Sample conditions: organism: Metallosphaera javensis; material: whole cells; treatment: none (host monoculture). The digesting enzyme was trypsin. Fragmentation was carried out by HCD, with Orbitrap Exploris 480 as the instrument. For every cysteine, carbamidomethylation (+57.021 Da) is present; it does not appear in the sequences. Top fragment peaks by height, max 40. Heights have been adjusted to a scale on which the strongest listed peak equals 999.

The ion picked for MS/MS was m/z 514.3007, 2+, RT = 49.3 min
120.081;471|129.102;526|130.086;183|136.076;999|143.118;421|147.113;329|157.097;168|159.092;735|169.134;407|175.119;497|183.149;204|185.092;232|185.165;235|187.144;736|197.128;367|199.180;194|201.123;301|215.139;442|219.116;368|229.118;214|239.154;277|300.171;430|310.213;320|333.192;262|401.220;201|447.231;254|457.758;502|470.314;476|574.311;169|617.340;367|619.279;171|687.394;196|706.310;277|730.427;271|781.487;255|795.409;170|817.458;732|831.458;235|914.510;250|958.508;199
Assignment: IPSIGQVWK
Chance of being right: 99%
Elemental formula: C49H78N12O12 | Calculated mass: 1026.5862 Da | Share of listed intensity explained: 31% | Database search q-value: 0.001 | Residues whose order the peaks leave open: G5-V7
Explained peaks: 159.09 immonium W, 817.46 y7, 129.10 y1-H2O, 457.76 y8(2+), 617.34 y5, 147.11 y1, 730.43 y6, 333.19 y2, 914.51 y8, 183.15 a2, 130.09 y1-NH3